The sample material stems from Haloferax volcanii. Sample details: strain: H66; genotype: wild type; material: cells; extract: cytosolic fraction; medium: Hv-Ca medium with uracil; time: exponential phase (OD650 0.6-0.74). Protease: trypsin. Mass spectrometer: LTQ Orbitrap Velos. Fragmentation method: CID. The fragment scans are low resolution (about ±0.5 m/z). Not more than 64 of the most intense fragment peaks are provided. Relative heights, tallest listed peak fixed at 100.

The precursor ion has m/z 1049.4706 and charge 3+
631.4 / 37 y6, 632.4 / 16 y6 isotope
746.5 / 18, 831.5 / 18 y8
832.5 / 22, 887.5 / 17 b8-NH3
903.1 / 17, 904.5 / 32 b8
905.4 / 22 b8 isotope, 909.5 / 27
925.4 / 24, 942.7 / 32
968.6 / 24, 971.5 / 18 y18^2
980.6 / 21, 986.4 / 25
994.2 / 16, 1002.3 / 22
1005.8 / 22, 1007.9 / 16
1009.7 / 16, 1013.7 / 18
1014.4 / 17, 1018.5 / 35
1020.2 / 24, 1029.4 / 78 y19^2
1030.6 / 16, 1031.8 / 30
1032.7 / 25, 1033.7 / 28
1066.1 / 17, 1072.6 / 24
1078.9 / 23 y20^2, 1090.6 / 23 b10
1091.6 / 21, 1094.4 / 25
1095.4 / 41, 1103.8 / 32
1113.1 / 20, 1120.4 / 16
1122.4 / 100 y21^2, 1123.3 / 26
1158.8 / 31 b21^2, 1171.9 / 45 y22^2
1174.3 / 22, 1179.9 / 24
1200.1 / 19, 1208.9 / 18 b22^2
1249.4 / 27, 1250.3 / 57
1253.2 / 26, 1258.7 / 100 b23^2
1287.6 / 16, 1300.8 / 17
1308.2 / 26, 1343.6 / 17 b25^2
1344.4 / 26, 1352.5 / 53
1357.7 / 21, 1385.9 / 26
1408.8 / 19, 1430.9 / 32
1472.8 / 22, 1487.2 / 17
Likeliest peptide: GNVNYQEVSVDSDGTYDEDDITVGLTQGR
Probability correct: 90%
Calculated mass: 3145.3960 Da
Mass error: -1.9 ppm
Share of listed intensity explained: 34%
Measured neutral mass: 3145.390 Da